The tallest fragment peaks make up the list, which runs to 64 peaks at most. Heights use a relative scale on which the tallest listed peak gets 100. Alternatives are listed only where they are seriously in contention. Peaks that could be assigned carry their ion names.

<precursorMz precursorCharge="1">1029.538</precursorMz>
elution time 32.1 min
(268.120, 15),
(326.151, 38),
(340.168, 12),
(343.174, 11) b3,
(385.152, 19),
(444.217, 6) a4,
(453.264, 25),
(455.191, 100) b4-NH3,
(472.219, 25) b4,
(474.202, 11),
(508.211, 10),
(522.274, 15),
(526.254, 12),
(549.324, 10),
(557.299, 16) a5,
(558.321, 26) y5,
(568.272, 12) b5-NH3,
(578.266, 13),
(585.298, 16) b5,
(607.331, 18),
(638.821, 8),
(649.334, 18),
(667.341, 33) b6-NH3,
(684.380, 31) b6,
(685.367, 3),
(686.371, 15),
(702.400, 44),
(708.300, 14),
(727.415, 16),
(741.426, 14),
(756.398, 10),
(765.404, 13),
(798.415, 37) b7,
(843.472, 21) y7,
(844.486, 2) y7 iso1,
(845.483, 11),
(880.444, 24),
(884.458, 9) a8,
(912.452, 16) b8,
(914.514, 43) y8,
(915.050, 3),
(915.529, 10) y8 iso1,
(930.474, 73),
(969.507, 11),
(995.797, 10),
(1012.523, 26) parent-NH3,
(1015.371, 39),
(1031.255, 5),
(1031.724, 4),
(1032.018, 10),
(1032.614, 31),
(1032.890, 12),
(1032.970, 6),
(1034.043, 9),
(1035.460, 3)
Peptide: DAREIVNNV (99%)
Theoretical neutral mass: 1028.5251 Da | Intensity explained: 42% | Bond coverage: 8 of 8 | Protein: DNA topoisomerase 2-beta (TOP2B, Q02880) | Location: 889-897 | Order not shown by the fragments: none

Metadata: Sample: Homo sapiens. Conditions of this sample: material: pancreatic islets; clinical group: non-diabetic donor; treatment: none (untreated); extract: HLA class I-bound peptides (W6/32 immunoprecipitation). No protease digestion was performed before the peptides were measured. Instrument used: timsTOF SCP.